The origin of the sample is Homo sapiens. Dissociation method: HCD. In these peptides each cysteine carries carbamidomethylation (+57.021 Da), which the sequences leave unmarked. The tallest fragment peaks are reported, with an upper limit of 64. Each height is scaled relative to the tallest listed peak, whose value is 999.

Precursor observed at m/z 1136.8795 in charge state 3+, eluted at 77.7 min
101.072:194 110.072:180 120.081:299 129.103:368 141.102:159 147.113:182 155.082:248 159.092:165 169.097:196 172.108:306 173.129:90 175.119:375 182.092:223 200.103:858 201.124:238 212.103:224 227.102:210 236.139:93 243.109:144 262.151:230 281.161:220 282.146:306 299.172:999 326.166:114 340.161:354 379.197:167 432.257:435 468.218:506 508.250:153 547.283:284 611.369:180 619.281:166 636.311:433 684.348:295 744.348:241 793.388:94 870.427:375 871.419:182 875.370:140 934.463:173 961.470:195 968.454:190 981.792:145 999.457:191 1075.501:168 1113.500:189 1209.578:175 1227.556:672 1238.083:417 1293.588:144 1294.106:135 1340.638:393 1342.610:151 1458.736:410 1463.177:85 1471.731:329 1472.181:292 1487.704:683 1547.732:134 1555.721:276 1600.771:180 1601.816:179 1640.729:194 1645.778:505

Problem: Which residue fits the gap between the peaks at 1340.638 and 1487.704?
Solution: The peaks are 147.066 apart, matching phenylalanine (F) with residue mass 147.068.

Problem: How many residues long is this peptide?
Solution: The peptide is 29 residues long.

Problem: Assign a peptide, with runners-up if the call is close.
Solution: QAVPAPNQQPEVFCNQIFINNEWHDAVSR (prob. 0.99)

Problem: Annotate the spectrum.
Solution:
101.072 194 a1
110.072 180 Imm-H
120.081 299 Imm-F
129.103 368 unassigned
141.102 159 internal-PA-CO
147.113 182 unassigned
155.082 248 unassigned
159.092 165 Imm-W
169.097 196 internal-PA
172.108 306 a2
173.129 90 unassigned
175.119 375 y1
182.092 223 b2-H2O
200.103 858 b2
201.124 238 unassigned
212.103 224 internal-PN
227.102 210 internal-PE
236.139 93 unassigned
243.109 144 internal-NQ
262.151 230 y2
281.161 220 b3-H2O
282.146 306 b3-NH3
299.172 999 b3
326.166 114 unassigned
340.161 354 internal-PNQ
379.197 167 b4-NH3
432.257 435 y4
468.218 506 internal-PNQQ
508.250 153 internal-PAPNQ
547.283 284 y5
611.369 180 unassigned
619.281 166 unassigned
636.311 433 internal-PAPNQQ
684.348 295 y6
744.348 241 y12++
793.388 94 unassigned
870.427 375 y7
871.419 182 unassigned
875.370 140 unassigned
934.463 173 b9
961.470 195 unassigned
968.454 190 unassigned
981.792 145 unassigned
999.457 191 y8
1075.501 168 y17++
1113.500 189 y9
1209.578 175 unassigned
1227.556 672 y10
1238.083 417 y20++
1293.588 144 y21-NH3++
1294.106 135 unassigned
1340.638 393 y11
1342.610 151 unassigned
1458.736 410 unassigned
1463.177 85 y24-NH3++
1471.731 329 unassigned
1472.181 292 unassigned
1487.704 683 y12
1547.732 134 unassigned
1555.721 276 y26++
1600.771 180 y13
1601.816 179 unassigned
1640.729 194 unassigned
1645.778 505 unassigned

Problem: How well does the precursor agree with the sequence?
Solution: The calculated m/z comes out at 1136.8775, for an error of +1.8 ppm.